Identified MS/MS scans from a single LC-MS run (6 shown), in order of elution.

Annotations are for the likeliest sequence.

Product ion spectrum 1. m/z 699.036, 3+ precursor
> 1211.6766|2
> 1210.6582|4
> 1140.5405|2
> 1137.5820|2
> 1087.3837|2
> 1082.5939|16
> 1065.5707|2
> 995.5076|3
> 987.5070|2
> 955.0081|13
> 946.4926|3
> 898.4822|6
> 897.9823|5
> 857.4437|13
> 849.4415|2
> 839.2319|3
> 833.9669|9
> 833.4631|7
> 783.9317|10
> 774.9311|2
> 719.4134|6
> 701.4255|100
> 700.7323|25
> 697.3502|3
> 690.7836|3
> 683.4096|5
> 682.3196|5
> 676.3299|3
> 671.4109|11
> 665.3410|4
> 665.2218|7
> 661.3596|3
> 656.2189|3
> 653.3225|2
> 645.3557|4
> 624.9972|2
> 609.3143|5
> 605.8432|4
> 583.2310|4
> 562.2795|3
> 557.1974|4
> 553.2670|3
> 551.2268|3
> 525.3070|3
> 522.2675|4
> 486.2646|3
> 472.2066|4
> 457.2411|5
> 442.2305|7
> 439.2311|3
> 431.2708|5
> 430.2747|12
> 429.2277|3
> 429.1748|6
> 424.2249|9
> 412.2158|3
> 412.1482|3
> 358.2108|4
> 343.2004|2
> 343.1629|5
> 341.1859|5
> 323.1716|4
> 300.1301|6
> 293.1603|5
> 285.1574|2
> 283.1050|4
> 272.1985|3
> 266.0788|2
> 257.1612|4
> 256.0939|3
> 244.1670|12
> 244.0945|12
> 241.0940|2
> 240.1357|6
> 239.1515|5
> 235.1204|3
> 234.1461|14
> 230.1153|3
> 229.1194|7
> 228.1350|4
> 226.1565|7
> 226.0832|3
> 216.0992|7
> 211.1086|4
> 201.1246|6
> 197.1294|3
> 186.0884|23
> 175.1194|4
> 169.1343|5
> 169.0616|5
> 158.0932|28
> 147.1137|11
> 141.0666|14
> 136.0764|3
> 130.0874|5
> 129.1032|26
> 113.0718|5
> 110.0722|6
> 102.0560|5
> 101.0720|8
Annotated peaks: 147.11 (y1) | 234.15 (y2) | 645.36 (y6) | 857.44 (y8) | 429.23 (y8²⁺) | 1082.59 (y10) | 1210.66 (y11) | 605.84 (y11²⁺) | 719.41 (y13²⁺) | 783.93 (y14²⁺) | 833.46 (y15²⁺) | 897.98 (y16²⁺) | 955.01 (y17²⁺) | 186.09 (b2) | 300.13 (b3) | 429.17 (b4) | 129.10 (y1-H2O) | 130.09 (y1-NH3) | 1065.57 (y10-NH3) | 661.36 (y12-NH3²⁺) | 774.93 (y14-H2O²⁺) | 946.49 (y17-NH3²⁺) | 169.06 (b2-NH3) | 283.11 (b3-NH3) | 412.15 (b4-NH3) | 158.09 (a2) | 341.19 (KPD internal) | 343.16 (NEV internal) | 472.21 (NEVE internal) | 101.07 (imm Q) | 102.06 (imm E) | 833.97 (y15²⁺+i) | 898.48 (y16²⁺+i)
Ranked matches:
- NANEVEVQKPKPDSQPVSK isolated at M+1: confident
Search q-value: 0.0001; Source protein: Actin cytoskeleton-regulatory complex protein PAN1 (PAN1, Q5AHB1); Taxon: Candida albicans

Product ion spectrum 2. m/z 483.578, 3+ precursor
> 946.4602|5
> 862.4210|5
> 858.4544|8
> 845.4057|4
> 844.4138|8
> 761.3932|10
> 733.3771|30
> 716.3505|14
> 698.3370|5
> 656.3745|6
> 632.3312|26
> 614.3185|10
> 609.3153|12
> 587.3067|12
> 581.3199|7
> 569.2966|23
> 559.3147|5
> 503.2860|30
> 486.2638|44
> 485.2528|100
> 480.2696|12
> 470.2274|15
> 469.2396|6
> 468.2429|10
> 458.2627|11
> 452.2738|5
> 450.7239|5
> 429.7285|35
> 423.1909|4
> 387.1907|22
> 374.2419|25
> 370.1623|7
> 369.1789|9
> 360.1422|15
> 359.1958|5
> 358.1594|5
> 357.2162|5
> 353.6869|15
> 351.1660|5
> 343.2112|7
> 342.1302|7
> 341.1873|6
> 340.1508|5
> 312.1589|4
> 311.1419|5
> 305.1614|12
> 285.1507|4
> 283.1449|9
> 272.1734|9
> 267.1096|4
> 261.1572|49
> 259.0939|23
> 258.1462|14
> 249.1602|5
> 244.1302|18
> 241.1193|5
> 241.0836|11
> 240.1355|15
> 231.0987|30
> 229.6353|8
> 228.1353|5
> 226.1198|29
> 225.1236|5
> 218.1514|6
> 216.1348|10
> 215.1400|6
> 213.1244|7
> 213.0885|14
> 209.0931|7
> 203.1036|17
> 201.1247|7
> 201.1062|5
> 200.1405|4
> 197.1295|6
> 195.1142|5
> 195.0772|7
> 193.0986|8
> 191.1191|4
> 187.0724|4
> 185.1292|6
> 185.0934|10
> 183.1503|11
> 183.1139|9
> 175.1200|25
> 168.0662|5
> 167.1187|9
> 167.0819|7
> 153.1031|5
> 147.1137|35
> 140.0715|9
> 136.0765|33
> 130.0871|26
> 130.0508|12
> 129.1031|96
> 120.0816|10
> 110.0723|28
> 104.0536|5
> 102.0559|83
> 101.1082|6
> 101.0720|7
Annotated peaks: 147.11 (y1) | 261.16 (y2) | 374.24 (y3) | 503.29 (y4) | 632.33 (y5) | 733.38 (y6) | 862.42 (y7) | 258.15 (b2) | 387.19 (b3) | 486.26 (b4) | 587.31 (b5) | 716.35 (b6) | 129.10 (y1-H2O) | 130.09 (y1-NH3) | 244.13 (y2-NH3) | 357.22 (y3-NH3) | 614.32 (y5-H2O) | 844.41 (y7-H2O) | 240.14 (b2-H2O) | 241.12 (b2-NH3) | 369.18 (b3-H2O) | 370.16 (b3-NH3) | 185.09 (b3-H2O²⁺) | 569.30 (b5-H2O) | 285.15 (b5-H2O²⁺) | 698.34 (b6-H2O) | 101.11 (a1) | 359.20 (a3) | 458.26 (a4) | 559.31 (a5) | 342.13 (ETE-H2O internal) | 360.14 (ETE internal) | 102.06 (imm E)
Ranked matches:
- KEEVTETEELNK: confident
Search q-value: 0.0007; Source protein: Heat shock protein 90 homolog (HSP90, P46598); Taxon: Candida albicans

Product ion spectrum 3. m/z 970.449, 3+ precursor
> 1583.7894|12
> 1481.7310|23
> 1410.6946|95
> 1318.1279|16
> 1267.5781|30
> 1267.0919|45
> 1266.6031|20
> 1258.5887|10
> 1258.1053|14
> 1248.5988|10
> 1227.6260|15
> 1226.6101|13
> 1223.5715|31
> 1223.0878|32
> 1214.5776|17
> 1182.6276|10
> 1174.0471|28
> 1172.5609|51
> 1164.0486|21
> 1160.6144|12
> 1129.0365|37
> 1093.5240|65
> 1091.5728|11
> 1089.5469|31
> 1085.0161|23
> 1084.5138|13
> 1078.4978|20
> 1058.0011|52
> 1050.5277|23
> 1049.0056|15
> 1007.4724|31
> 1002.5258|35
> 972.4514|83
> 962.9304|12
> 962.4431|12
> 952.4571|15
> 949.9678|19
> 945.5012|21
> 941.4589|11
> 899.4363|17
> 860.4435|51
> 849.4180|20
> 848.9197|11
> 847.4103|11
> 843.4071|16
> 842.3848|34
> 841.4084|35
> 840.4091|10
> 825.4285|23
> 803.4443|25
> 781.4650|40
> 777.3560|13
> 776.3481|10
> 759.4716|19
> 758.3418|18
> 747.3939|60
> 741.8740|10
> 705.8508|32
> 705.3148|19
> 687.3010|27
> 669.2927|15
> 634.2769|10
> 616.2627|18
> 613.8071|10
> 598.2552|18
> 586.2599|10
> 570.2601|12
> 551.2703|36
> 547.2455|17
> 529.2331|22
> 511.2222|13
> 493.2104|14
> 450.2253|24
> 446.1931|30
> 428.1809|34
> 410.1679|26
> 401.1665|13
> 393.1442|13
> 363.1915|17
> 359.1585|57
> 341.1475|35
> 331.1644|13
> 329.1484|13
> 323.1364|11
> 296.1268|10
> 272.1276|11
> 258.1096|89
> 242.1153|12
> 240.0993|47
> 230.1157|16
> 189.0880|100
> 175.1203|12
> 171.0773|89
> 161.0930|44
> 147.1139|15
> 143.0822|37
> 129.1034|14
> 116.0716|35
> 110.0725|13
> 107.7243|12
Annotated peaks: 147.11 (y1) | 363.19 (y3) | 450.23 (y4) | 551.27 (y5) | 747.39 (y7) | 945.50 (y9) | 1002.53 (y10) | 1089.55 (y11) | 1226.61 (y12) | 613.81 (y12²⁺) | 1410.69 (y14) | 705.85 (y14²⁺) | 1481.73 (y15) | 848.92 (y17²⁺) | 899.44 (y18²⁺) | 949.97 (y19²⁺) | 1007.47 (y20²⁺) | 1058.00 (y21²⁺) | 1093.52 (y22²⁺) | 1129.04 (y23²⁺) | 1172.56 (y24²⁺) | 1223.09 (y25²⁺) | 1266.60 (y26²⁺) | 189.09 (b2) | 129.10 (y1-H2O) | 840.41 (y17-NH3²⁺) | 941.46 (y19-NH3²⁺) | 1049.01 (y21-H2O²⁺) | 1084.51 (y22-H2O²⁺) | 1085.02 (y22-NH3²⁺) | 1164.05 (y24-NH3²⁺) | 1214.58 (y25-NH3²⁺) | 1258.11 (y26-NH3²⁺) | 171.08 (b2-H2O) | 258.11 (b3-H2O) | 359.16 (b4-H2O) | 446.19 (b5-H2O) | 547.25 (b6-H2O) | 634.28 (b7-H2O) | 705.31 (b8-H2O) | 776.35 (b9-H2O) | 161.09 (a2) | 143.08 (AA internal) | 230.12 (SAA internal) | 242.12 (SGP internal) | 331.16 (TSAA internal) | 110.07 (imm H) | 777.36 (b9-H2O+i) | 849.42 (y17²⁺+i)
Ranked matches:
- STSTSTSAATDTTNTAPSHSGPTPVTSSEK isolated at M+1: confident
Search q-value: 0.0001; Source protein: Ist2p (IST2, A0A1D8PE41); Taxon: Candida albicans

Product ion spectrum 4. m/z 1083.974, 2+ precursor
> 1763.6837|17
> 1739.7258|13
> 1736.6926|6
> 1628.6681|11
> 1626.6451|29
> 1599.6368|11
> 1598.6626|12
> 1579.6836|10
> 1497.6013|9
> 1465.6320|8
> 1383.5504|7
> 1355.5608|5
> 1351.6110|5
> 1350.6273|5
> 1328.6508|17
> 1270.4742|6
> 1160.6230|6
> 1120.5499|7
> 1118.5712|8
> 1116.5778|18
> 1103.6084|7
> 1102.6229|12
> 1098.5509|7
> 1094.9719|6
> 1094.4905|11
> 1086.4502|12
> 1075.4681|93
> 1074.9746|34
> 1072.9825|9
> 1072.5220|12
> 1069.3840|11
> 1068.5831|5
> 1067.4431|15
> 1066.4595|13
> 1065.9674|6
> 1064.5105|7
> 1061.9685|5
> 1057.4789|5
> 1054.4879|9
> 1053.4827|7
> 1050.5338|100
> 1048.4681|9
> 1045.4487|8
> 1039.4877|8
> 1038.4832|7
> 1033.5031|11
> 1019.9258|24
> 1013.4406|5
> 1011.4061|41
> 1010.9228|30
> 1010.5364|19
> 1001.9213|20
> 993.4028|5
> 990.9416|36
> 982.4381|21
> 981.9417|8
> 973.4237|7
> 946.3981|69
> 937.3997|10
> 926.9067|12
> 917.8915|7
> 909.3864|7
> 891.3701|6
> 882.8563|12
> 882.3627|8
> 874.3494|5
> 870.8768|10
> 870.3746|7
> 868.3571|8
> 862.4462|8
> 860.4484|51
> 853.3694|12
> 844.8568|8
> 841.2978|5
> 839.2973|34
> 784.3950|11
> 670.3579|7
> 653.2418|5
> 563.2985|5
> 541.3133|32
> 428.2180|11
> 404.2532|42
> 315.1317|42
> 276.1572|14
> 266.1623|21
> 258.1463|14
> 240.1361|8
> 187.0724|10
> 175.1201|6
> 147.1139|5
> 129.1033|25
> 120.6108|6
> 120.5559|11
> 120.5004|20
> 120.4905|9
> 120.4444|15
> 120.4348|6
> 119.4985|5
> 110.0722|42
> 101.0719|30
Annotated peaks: 147.11 (y1) | 276.16 (y2) | 404.25 (y3) | 541.31 (y4) | 670.36 (y5) | 784.40 (y6) | 1098.55 (y9) | 1328.65 (y11) | 1465.63 (y12) | 1579.68 (y13) | 1739.73 (y14) | 870.37 (y14²⁺) | 926.91 (y15²⁺) | 990.94 (y16²⁺) | 1048.47 (y17²⁺) | 187.07 (b2) | 315.13 (b3) | 428.22 (b4) | 839.30 (b7) | 1069.38 (b9) | 1270.47 (b11) | 1383.55 (b12) | 1497.60 (b13) | 1626.65 (b14) | 1763.68 (b15) | 882.36 (b15²⁺) | 946.40 (b16²⁺) | 1010.92 (b17²⁺) | 129.10 (y1-H2O) | 258.15 (y2-H2O) | 917.89 (y15-H2O²⁺) | 981.94 (y16-H2O²⁺) | 982.44 (y16-NH3²⁺) | 937.40 (b16-H2O²⁺) | 1001.92 (b17-H2O²⁺) | 1355.56 (a12) | 1074.97 (parent-H2O²⁺) | 1075.47 (parent-NH3²⁺) | 266.16 (HK internal) | 101.07 (imm Q) | 110.07 (imm H) | 870.88 (y14²⁺+i)
Ranked matches:
- ADQLC[Carbamidomethyl]NDTENSLNEHKEK with a sodium ion in place of a proton (+21.982 Da) (unlocalised): probable
Source protein: Heat shock protein SSC1, mitochondrial (SSC1, P83784); Taxon: Candida albicans

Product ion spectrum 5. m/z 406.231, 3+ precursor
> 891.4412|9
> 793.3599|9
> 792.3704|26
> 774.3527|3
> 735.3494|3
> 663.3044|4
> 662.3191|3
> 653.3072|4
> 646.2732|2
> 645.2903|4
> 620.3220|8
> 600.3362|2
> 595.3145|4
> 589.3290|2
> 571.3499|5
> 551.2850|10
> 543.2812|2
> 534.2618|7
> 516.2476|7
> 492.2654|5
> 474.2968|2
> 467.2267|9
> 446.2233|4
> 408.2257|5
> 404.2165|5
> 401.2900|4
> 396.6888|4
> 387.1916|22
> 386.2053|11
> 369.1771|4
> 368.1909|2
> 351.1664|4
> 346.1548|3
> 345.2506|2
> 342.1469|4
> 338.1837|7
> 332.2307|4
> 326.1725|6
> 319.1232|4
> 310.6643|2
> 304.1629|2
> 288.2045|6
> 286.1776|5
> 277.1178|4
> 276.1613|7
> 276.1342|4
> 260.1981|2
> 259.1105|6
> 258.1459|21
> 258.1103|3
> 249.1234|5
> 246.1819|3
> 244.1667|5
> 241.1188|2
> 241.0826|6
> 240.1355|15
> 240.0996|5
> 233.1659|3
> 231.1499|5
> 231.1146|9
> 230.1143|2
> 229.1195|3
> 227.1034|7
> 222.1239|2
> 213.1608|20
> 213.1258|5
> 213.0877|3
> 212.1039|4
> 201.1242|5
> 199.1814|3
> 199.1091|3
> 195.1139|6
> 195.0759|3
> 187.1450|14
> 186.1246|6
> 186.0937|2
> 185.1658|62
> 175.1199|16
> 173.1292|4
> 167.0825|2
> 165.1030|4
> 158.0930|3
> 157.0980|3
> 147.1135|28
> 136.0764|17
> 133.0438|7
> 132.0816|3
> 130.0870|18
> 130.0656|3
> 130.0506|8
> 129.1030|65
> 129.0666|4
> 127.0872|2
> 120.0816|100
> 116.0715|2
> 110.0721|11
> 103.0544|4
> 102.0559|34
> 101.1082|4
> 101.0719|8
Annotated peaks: 147.11 (y1) | 246.18 (y2) | 345.25 (y3) | 173.13 (y3²⁺) | 474.30 (y4) | 571.35 (y5) | 286.18 (y5²⁺) | 186.12 (b2) | 543.28 (b5) | 129.10 (y1-H2O) | 130.09 (y1-NH3) | 199.11 (b4-NH3²⁺) | 101.11 (imm K) | 102.06 (imm E)
Ranked matches:
- GKLDETPEVVK isolated at M+2: probable
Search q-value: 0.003; Source protein: Isocitrate dehydrogenase [NADP] (IDP2, A0A1D8PS79); Taxon: Candida albicans

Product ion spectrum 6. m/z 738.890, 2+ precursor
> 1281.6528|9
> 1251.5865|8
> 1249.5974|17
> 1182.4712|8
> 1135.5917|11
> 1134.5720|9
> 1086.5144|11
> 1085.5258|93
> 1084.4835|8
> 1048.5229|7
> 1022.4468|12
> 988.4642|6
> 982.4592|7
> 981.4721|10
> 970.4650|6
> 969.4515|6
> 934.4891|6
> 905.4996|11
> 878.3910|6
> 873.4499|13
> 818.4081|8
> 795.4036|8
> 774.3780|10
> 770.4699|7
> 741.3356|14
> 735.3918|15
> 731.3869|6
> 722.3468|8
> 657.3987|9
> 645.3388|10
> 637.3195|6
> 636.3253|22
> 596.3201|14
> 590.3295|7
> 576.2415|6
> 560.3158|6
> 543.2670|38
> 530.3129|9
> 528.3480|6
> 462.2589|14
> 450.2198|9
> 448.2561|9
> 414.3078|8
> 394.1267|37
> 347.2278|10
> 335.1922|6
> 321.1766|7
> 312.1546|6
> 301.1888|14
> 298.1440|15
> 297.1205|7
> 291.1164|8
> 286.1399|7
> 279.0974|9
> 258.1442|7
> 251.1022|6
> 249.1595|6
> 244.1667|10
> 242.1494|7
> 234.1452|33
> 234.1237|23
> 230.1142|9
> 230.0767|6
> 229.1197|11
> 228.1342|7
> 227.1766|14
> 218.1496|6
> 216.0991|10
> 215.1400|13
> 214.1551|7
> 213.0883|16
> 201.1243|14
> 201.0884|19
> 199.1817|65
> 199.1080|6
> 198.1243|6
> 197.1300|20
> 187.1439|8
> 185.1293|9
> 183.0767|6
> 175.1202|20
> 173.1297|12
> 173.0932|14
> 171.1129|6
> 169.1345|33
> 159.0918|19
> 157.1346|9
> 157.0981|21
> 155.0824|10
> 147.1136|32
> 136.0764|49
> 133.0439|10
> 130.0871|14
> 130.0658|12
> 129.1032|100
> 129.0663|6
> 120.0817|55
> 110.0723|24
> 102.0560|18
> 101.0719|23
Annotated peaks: 147.11 (y1) | 234.15 (y2) | 321.18 (y3) | 450.22 (y4) | 636.33 (y6) | 735.39 (y7) | 905.50 (y9) | 1134.57 (y11) | 1249.60 (y12) | 227.18 (b2) | 129.10 (y1-H2O) | 130.09 (y1-NH3) | 199.18 (a2) | 102.06 (imm E)
Ranked matches:
- LIDNDGLVSVESSK isolated at M+1: confident
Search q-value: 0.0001; Source protein: Triglyceride lipase (CAALFM_C103430WA, Q5AI09); Taxon: Candida albicans

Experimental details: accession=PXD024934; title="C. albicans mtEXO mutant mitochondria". Sample origin: Candida albicans. Protease used: trypsin. The instrument was LTQ Orbitrap Elite, and the fragmentation method was HCD.